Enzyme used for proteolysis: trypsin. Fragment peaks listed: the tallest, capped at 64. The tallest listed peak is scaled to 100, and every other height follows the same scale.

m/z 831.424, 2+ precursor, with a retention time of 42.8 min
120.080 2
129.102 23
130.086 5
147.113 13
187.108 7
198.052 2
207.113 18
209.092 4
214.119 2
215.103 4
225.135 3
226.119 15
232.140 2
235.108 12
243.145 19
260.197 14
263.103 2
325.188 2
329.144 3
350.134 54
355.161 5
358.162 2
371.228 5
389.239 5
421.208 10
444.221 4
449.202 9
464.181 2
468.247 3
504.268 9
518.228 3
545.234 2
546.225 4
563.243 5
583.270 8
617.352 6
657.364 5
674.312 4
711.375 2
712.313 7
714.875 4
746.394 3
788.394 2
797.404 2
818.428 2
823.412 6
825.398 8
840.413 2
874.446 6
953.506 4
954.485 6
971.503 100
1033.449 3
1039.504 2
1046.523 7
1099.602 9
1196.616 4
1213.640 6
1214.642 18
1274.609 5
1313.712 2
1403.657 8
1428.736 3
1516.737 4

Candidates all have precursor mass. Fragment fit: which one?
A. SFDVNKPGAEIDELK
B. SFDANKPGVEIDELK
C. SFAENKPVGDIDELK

A

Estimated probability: 99%
Peak labels: [(120.080, "imm(F)"), (129.102, "y1-H2O"), (130.086, "y1-NH3"), (147.113, "y1"), (187.108, "int(DV-CO)"), (207.113, "a2"), (214.119, "int(VN)"), (215.103, "int(DV)"), (226.119, "int(PGA)"), (235.108, "b2"), (243.145, "int(NK)"), (260.197, "y2"), (263.103, "int(FD)"), (329.144, "int(DVN)"), (350.134, "b3"), (355.161, "int(PGAE)"), (358.162, "int(EID)"), (371.228, "y3-H2O"), (389.239, "y3"), (421.208, "a4"), (449.202, "b4"), (468.247, "int(PGAEI)"), (504.268, "y4"), (545.234, "b5-H2O"), (546.225, "b5-NH3"), (563.243, "b5"), (583.270, "int(PGAEID)"), (617.352, "y5"), (674.312, "b6-NH3"), (746.394, "y6"), (788.394, "b7"), (874.446, "y8"), (954.485, "y9-NH3"), (971.503, "y9"), (1099.602, "y10"), (1196.616, "y11-NH3"), (1213.640, "y11")]